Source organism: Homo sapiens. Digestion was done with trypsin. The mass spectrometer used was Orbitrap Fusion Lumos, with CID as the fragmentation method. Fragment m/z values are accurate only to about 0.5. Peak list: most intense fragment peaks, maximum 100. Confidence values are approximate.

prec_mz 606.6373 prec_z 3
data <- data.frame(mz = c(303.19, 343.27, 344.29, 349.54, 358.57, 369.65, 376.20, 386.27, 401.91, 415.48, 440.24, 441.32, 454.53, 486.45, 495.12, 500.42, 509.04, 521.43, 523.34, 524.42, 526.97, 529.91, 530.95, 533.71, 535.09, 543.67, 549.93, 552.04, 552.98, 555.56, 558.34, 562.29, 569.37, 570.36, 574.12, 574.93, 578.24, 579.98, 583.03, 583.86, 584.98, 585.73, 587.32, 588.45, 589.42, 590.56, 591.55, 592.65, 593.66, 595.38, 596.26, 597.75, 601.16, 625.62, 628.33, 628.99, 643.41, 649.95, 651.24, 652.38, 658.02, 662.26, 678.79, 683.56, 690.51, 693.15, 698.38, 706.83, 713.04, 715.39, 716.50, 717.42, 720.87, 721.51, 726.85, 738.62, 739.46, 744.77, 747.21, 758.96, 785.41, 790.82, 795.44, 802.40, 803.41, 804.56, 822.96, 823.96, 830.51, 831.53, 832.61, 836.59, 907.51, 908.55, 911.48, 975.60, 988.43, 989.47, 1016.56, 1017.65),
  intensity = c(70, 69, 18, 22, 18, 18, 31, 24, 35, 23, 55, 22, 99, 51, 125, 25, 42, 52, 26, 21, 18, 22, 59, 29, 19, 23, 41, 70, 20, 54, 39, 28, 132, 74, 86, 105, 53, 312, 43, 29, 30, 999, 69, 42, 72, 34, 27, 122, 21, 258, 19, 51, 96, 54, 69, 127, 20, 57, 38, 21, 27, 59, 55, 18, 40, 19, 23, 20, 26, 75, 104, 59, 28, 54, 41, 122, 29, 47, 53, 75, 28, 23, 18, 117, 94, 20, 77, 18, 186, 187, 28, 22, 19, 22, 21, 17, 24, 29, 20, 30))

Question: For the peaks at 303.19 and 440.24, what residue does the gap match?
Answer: Observed 137.05, residue mass 137.06, matched to histidine (H).

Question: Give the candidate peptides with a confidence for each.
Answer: [TMT6plex]-IPEFNWSQM[Oxidation]HQR
Match confidence: 99%

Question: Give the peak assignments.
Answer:
830.51  b5
569.37  b3
495.12  y7 2+
738.62  y11 2+
802.40  y6
716.50  b4
715.39  y5
303.19  y2
343.27  b1
587.32  y4
717.42  b4 iso1
440.24  y3
988.43  y7
441.32  y3 iso1
1016.56  b6

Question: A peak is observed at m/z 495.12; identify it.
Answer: m/z 495.12 is assigned as y7 2+, that is, the last 7 residues (WSQMHQR), charge 2+.